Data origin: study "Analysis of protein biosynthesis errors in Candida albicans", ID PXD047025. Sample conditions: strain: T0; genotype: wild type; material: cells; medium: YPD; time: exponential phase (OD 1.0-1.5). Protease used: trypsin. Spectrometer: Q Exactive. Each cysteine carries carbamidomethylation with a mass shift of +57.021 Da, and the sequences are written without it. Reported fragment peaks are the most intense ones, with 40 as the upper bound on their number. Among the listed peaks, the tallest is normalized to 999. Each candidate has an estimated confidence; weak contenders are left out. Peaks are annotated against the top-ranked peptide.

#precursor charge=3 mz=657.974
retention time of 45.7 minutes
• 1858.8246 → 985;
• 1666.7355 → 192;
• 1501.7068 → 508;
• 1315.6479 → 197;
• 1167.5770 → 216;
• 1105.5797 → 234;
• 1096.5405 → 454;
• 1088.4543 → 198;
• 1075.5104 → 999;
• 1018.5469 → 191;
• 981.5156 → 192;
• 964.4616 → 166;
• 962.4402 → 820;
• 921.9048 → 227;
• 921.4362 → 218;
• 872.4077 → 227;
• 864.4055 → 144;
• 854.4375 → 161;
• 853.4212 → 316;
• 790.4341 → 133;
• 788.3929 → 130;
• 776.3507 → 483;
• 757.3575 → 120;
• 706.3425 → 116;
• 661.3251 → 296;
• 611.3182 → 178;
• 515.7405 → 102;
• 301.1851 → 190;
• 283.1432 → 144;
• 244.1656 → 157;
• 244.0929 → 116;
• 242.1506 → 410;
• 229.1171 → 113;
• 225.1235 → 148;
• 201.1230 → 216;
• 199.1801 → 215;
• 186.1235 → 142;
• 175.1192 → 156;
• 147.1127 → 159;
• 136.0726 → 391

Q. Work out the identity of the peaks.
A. 147.1127 y1 +K; 244.1656 y2 +P; 301.1851 y3 +G; 853.4212 y7; 981.5156 y8 +K; 1096.5405 y9 +D; 1167.5770 y10 +A; 872.4077 y15++; 1858.8246 y16 +D; 229.1171 b2 +ID; 201.1230 a2

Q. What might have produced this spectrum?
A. IDNEGEFADKFNYQGPK (99%)

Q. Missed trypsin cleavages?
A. 1 altogether: after K10.